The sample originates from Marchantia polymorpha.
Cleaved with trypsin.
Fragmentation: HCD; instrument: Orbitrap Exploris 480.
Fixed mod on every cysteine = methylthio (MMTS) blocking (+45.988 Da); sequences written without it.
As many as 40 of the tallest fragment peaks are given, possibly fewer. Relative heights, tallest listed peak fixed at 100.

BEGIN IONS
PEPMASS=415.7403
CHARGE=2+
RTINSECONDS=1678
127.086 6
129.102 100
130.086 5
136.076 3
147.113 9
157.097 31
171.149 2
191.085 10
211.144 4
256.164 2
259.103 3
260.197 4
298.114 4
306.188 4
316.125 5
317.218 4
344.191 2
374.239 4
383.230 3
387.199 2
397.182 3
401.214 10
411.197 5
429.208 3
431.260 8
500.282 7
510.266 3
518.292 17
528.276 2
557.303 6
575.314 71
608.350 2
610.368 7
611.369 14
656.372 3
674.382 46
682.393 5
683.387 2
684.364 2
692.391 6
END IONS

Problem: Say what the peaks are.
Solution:
mz,ion
147.113,y1
260.197,y2
317.218,y3
374.239,y4
431.260,y5
518.292,y6
575.314,y7
674.382,y8
157.097,b2
256.164,b3
684.364,b9
130.086,y1-NH3
500.282,y6-H2O
557.303,y7-H2O
656.372,y8-H2O
129.102,a2
259.103,internal GSGG

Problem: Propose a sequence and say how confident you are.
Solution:
#1 GVVGSGGGIK (99%)

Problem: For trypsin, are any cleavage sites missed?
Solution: There are none.

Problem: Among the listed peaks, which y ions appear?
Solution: y1, y2, y3, y4, y5, y6, y7 and y8.

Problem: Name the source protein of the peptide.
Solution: Protein kinase domain-containing protein (AXG93_4751s1060, A0A176VFW1), residues 7 to 16.